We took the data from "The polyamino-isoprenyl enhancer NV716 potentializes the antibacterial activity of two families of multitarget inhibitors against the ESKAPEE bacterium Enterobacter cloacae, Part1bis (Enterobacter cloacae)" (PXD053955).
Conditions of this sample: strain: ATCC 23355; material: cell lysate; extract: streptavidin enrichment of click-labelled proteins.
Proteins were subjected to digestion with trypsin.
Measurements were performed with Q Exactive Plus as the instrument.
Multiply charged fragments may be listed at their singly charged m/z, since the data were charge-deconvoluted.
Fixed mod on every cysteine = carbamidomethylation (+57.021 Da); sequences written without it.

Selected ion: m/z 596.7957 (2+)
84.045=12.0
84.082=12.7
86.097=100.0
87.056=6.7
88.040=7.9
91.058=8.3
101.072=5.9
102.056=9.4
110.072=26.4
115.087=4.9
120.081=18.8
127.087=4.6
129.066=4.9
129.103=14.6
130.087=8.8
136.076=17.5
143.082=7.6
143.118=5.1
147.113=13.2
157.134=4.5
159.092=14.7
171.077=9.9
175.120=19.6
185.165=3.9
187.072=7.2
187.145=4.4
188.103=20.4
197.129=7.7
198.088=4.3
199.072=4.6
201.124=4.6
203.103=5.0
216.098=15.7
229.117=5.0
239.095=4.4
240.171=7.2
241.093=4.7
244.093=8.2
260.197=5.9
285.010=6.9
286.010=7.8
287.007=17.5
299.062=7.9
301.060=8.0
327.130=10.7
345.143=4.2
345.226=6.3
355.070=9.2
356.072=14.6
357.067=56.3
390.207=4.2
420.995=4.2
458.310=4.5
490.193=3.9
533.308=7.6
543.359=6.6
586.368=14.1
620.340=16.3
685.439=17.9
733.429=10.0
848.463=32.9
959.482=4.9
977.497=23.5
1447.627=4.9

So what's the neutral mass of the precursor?
A neutral mass of 1191.577 Da follows from (m/z − 1.00728) × 2.

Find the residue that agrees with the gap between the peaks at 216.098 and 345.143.
A residue mass of 129.043, that of glutamate (E), matches the observed gap of 129.045.

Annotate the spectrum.
y1 (147.11); y2 (260.20); y4 (533.31); y5 (620.34); y6 (733.43); y7 (848.46); y8 (977.50); b2 (216.10); b3 (345.14); y1-H2O (129.10); y1-NH3 (130.09); y8-H2O (959.48); b2-H2O (198.09); b2-NH3 (199.07); b3-H2O (327.13); a1 (87.06); a2 (188.10); int(LS) (201.12); int(DL) (229.12); imm. E-H2O (84.05); imm. K-NH3 (84.08); imm. L/I (86.10); imm. D (88.04); imm. E (102.06); imm. W (159.09)

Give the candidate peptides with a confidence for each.
1. NTEDLSSWLK (99%)

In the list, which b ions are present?
b2 and b3.

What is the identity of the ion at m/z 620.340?
Ion: y5. m/z: 620.340. Corresponds to the last 5 residues (SSWLK), charge 1+.

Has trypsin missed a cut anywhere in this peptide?
No.